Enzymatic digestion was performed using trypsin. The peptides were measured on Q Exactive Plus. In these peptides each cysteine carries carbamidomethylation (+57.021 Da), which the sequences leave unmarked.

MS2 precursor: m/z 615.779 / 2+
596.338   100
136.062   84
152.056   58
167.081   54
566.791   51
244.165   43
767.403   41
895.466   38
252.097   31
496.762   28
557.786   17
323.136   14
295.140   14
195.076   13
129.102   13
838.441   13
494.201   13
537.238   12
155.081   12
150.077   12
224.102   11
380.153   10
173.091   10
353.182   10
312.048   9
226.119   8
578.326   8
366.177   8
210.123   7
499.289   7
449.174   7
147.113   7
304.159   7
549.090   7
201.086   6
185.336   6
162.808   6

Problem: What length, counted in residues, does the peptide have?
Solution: A total of 13 residues.

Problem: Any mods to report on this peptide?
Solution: Yes. To report: phosphorylation on S2.

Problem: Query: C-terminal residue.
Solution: Lysine (K).

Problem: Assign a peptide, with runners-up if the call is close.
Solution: AS(+79.97)PGAGNPPGTPK, probability 99%

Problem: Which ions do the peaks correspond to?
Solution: 129.102 y1-H2O, 147.113 y1, 155.081 int(PG), 226.119 int(PGA), 244.165 y2, 295.140 b4-H3PO4, 353.182 int(PPGT), 366.177 b5-H3PO4, 496.762 y11²⁺, 499.289 y5, 537.238 b7-H3PO4, 566.791 parent-H3PO4²⁺, 578.326 y6-H2O, 596.338 y6, 767.403 y8, 838.441 y9, 895.466 y10

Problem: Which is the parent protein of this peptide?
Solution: Zinc finger protein 608 (ZNF608, Q9ULD9), residues 626 to 638.

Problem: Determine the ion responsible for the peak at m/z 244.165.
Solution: m/z 244.165 is identified as y2, representing the last 2 residues (PK), charge 1+.

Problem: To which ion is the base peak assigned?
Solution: What appears at m/z 596.338 is y6, namely the last 6 residues (PPGTPK), charge 1+.

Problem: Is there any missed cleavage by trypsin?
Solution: Zero.